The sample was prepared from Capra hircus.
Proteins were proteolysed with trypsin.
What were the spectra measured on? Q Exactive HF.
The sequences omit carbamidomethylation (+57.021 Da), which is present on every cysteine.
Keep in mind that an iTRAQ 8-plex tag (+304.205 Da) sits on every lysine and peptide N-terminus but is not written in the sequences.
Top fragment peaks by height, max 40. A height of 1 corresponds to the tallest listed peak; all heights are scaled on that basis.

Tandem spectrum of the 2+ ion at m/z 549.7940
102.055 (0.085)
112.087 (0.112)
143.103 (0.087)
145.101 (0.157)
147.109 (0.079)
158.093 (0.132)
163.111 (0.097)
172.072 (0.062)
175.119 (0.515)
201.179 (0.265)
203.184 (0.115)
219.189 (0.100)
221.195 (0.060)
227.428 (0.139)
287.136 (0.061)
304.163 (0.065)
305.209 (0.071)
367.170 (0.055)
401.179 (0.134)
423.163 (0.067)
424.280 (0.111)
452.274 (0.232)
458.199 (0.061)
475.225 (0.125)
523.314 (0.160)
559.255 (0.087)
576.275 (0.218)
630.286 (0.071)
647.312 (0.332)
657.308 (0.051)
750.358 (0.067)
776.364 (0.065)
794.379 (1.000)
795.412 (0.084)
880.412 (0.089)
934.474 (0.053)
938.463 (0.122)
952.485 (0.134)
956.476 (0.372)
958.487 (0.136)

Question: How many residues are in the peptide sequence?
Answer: It has 7 residues.

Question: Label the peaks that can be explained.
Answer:
175.12 → y1 +R
304.16 → y2 +E
475.23 → y4 +GN
576.28 → y5 +T
647.31 → y6 +A
452.27 → b1 +F
523.31 → b2 +A
158.09 → y1-17
287.14 → y2-17
401.18 → y3-17
458.20 → y4-17
559.26 → y5-17
630.29 → y6-17
424.28 → a1
102.06 → immonium E
112.09 → immonium R-17

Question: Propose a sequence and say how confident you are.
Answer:
- FATGNER	0.99

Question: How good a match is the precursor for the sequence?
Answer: The deviation from the calculated m/z of 549.7959 is -3.4 ppm.

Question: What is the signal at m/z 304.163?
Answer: The ion observed at m/z 304.163 is y2. It represents the last 2 residues (ER), charge 1+.

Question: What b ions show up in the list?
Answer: b1 and b2.

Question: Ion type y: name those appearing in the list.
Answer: y1, y2, y4, y5 and y6.